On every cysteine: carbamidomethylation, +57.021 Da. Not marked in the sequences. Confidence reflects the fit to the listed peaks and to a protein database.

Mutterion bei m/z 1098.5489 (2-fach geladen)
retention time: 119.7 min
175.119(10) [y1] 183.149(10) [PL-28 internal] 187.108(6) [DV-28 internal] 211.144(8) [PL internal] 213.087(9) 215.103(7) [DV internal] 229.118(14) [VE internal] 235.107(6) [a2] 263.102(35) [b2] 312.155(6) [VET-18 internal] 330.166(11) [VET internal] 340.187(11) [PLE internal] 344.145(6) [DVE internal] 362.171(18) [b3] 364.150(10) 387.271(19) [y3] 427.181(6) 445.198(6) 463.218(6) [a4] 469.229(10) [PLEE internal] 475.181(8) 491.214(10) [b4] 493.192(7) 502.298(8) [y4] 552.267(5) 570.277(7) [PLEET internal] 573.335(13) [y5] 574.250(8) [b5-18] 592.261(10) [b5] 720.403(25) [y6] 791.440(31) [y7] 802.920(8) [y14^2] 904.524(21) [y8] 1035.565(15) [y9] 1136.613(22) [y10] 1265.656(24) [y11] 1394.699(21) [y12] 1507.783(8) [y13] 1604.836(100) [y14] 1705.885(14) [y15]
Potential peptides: {"FDVETPLEETMLAFADIVR": "99%"}
Modified residues: none
Elemental formula: C99H154N22O32S
Calculated mass: 2195.0820 Da
Explained intensity: 91%
Source protein: Oxidoreductase, aldo/keto reductase family (MXAN_6482, Q1CYB9)
Protein positions: 123-141
Stretches of unproven order: F1-D2, I17-V18

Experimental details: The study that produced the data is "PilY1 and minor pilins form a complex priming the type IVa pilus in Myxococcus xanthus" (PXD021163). The origin of the sample is Myxococcus xanthus DK 1622. Conditions of this sample: strain: DK1622 derivative. Protease: trypsin. Acquisition was done on Q Exactive.